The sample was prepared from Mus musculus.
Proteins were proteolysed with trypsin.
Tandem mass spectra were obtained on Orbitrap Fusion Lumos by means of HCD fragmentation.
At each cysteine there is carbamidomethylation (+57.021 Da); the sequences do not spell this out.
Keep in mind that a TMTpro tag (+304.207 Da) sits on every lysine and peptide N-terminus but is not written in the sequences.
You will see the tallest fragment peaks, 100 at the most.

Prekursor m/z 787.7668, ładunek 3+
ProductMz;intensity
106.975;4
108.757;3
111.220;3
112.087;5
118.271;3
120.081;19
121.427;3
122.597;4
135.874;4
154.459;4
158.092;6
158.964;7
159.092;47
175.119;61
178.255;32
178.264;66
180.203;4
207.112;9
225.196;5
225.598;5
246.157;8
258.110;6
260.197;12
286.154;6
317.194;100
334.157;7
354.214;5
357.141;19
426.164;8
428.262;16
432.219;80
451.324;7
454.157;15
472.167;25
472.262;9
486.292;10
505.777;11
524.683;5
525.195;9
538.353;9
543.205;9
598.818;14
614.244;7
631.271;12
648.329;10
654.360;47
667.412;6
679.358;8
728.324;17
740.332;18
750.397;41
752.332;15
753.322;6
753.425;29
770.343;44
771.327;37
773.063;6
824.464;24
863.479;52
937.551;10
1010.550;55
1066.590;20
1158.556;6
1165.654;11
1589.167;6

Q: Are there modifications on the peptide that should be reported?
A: No.

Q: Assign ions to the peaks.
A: 175.119 (y1) | 428.262 (y4) | 654.360 (y6) | 753.425 (y7) | 824.464 (y8) | 937.551 (y9) | 1066.590 (y10) | 1165.654 (y11) | 679.358 (b4) | 750.397 (b5) | 863.479 (b6) | 1010.550 (b7) | 158.092 (y1-NH3) | 354.214 (y3-NH3) | 112.087 (Imm-R-NH3) | 120.081 (Imm-F) | 159.092 (Imm-W)

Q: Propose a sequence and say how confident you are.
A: TGDTAIFWVELAVPEGPVR - 99%

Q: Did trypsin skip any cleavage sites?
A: No, none.